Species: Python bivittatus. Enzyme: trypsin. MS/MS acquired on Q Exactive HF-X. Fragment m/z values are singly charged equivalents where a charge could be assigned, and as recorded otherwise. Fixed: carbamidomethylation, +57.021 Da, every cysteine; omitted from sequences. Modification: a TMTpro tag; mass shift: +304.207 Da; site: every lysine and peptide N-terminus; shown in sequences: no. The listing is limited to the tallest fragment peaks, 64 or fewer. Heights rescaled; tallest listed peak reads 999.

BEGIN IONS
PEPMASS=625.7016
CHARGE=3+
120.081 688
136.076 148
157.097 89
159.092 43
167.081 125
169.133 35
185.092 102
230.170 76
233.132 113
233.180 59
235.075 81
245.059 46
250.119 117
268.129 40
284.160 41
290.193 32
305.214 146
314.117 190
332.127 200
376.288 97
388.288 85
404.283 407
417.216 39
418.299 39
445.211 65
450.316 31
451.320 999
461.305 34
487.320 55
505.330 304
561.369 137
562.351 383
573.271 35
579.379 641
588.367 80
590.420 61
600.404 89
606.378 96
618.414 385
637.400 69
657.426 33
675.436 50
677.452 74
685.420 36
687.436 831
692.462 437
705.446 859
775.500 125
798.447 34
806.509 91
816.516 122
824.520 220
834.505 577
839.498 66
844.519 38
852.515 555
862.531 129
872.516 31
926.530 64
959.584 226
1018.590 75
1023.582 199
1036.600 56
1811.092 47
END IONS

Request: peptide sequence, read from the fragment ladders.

Precursor m/z 625.7016 at 3+ works out to 1874.083 Da neutral mass.

y series | from C-terminus | start H2O + H+ (19.018):
y1 451.320: +432.302 = K(+304.21)
y2 579.379: +128.059 = Q
y3 692.462: +113.083 = L/I
y4 839.498: +147.036 = M(+15.99)
y5 926.530: +87.032 = S
y6 1023.582: +97.052 = P
From the final y ion to the whole peptide (MH+): 851.51 = a gap, not read here

b ladder from the N-terminus, baseline proton = 1.007:
b1 404.283: +403.276 = V with the terminal +304.21
b2 505.330: +101.047 = T
b3 618.414: +113.084 = L/I
b4 705.446: +87.032 = S
b5 852.515: +147.069 = F
b7 1036.600: +184.085 = tentatively P + S, order unknown

The match is the peptide VTLSFPSM[Oxidation]LQK. Its calculated mass is 1874.083 Da. The steps do not tell L from I, so the letters chosen there are not shown by the ladders.

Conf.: almost certain, 99%
Peaks accounted for: {"120.081": "Imm-F", "157.097": "int. PS-CO", "167.081": "int. PS-H2O", "185.092": "int. PS", "235.075": "int. SM[Oxidation]", "290.193": "y2^2+", "305.214": "tag ion", "314.117": "int. PSM[Oxidation]-H2O", "332.127": "int. PSM[Oxidation]", "376.288": "a1", "404.283": "b1", "445.211": "int. PSM[Oxidation]L", "451.320": "y1", "487.320": "b2-H2O", "505.330": "b2", "561.369": "y2-H2O", "562.351": "y2-NH3", "573.271": "int. PSM[Oxidation]LQ", "579.379": "y2", "590.420": "a3", "600.404": "b3-H2O", "618.414": "b3", "675.436": "y3-NH3", "677.452": "a4", "687.436": "b4-H2O", "692.462": "y3", "705.446": "b4", "775.500": "y4-CH4SO", "824.520": "a5", "834.505": "b5-H2O", "839.498": "y4", "852.515": "b5", "862.531": "y5-CH4SO", "926.530": "y5", "959.584": "y6-CH4SO", "1018.590": "b7-H2O", "1023.582": "y6", "1036.600": "b7"}